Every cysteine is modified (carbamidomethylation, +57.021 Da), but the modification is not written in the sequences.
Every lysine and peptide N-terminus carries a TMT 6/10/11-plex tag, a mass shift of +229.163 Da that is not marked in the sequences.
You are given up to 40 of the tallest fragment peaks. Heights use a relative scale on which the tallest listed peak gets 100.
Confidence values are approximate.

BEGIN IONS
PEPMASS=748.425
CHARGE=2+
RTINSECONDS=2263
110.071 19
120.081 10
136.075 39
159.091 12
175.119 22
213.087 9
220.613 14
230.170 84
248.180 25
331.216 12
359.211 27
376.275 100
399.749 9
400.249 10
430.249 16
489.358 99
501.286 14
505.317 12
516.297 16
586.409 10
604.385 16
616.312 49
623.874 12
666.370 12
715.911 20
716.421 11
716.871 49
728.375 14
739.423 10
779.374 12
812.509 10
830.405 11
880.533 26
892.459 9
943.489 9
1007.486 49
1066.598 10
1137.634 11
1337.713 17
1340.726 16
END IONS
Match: EAADYLDIK 0.99
Modifications: only the fixed ones
Elemental formula: C62[13C]8H112N12[15N]2O21
Theoretical neutral mass: 1494.8336 Da
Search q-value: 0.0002
Source protein: Phenylalanine--tRNA ligase beta subunit (pheT, A0ABX6NKZ4)
Protein's organism: Oceanidesulfovibrio marinus
Observed mass: 1494.835 Da
What each peak is:
136.075	Imm-Y
230.170	tag ion
331.216	a1
359.211	b1
376.275	y1
430.249	b2
489.358	y2
501.286	b3
604.385	y3
616.312	b4
739.423	prec-H2O^2+
779.374	b5
880.533	y5
892.459	b6
1007.486	b7
1066.598	y7
1137.634	y8

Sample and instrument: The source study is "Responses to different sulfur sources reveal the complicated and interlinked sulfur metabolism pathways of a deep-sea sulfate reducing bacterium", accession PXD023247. Sampled organism(s): Oceanidesulfovibrio marinus. Sample details: run type: fraction series; strain: CS1; material: cells. The digestion used trypsin. The instrument in this experiment was Q Exactive Plus; ions were fragmented by HCD.